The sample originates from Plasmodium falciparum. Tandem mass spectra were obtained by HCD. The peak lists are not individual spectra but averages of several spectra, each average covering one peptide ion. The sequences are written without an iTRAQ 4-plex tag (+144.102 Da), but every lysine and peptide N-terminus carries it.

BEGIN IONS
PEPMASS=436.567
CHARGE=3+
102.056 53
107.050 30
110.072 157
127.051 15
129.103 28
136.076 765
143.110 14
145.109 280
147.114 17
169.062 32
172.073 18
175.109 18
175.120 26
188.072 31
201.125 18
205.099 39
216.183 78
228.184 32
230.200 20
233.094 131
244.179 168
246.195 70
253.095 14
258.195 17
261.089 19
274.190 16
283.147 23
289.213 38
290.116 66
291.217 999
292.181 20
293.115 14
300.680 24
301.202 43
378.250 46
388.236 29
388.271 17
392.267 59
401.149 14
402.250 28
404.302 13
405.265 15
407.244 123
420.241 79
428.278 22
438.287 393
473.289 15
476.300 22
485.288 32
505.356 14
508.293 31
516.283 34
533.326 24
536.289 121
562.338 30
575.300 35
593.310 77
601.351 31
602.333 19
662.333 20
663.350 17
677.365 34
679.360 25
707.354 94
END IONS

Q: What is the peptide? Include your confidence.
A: VYEGNYFK, probability 99%

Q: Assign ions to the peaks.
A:
291.217 y1
438.287 y2
601.351 y3
244.179 b1
407.244 b2
536.289 b3
593.310 b4
707.354 b5
274.190 y1-NH3
575.300 b4-H2O
216.183 a1
508.293 a3
679.360 a5
172.073 internal-GN
293.115 internal-YE
102.056 imm(E)
136.076 imm(Y)
145.109 tag ion